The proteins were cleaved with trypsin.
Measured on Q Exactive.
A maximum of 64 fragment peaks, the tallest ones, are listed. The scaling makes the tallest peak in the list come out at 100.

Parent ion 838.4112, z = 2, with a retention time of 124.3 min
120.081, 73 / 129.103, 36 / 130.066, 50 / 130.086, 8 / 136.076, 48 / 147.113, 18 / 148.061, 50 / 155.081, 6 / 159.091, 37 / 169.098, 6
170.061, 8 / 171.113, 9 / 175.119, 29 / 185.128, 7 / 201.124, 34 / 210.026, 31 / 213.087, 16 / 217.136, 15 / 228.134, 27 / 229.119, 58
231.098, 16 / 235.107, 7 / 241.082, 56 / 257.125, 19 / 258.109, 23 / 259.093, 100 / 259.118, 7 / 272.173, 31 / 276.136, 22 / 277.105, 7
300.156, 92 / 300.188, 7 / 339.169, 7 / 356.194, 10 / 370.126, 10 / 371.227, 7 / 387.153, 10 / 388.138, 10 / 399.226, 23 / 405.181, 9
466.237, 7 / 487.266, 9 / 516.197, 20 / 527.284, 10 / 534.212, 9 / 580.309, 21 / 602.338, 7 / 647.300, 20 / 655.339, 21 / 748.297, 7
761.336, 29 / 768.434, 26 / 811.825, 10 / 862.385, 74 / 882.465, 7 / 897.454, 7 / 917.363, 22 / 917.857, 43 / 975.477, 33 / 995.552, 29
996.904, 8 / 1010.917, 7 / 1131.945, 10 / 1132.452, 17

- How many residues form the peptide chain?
  It has 14 residues.

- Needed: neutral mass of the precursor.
  1674.808 Da, obtained as 2 × (m/z − 1.00728).

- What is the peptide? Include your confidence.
  1. DLAVQQINLFQEEE | secure, 99%

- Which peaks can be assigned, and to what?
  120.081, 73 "F immonium" / 129.103, 36 "n/a" / 130.066, 50 "n/a" / 130.086, 8 "n/a" / 136.076, 48 "n/a" / 147.113, 18 "n/a" / 148.061, 50 "y1" / 155.081, 6 "n/a" / 159.091, 37 "n/a" / 169.098, 6 "n/a"
170.061, 8 "n/a" / 171.113, 9 "n/a" / 175.119, 29 "n/a" / 185.128, 7 "n/a" / 201.124, 34 "a2" / 210.026, 31 "n/a" / 213.087, 16 "n/a" / 217.136, 15 "n/a" / 228.134, 27 "n/a" / 229.119, 58 "b2"
231.098, 16 "n/a" / 235.107, 7 "n/a" / 241.082, 56 "n/a" / 257.125, 19 "n/a" / 258.109, 23 "n/a" / 259.093, 100 "y2-H2O" / 259.118, 7 "n/a" / 272.173, 31 "n/a" / 276.136, 22 "n/a" / 277.105, 7 "y2"
300.156, 92 "b3" / 300.188, 7 "n/a" / 339.169, 7 "n/a" / 356.194, 10 "int VQQ" / 370.126, 10 "n/a" / 371.227, 7 "a4" / 387.153, 10 "int QEE" / 388.138, 10 "y3-H2O" / 399.226, 23 "b4" / 405.181, 9 "int FQE"
466.237, 7 "n/a" / 487.266, 9 "n/a" / 516.197, 20 "y4-H2O" / 527.284, 10 "b5" / 534.212, 9 "y4" / 580.309, 21 "n/a" / 602.338, 7 "n/a" / 647.300, 20 "n/a" / 655.339, 21 "b6" / 748.297, 7 "n/a"
761.336, 29 "n/a" / 768.434, 26 "b7" / 811.825, 10 "n/a" / 862.385, 74 "n/a" / 882.465, 7 "b8" / 897.454, 7 "n/a" / 917.363, 22 "n/a" / 917.857, 43 "n/a" / 975.477, 33 "n/a" / 995.552, 29 "b9"
996.904, 8 "n/a" / 1010.917, 7 "n/a" / 1131.945, 10 "n/a" / 1132.452, 17 "n/a"

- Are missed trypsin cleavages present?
  Count: 0.

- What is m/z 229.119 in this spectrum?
  Identity of m/z 229.119: b2 - the first 2 residues (DL), charge 1+.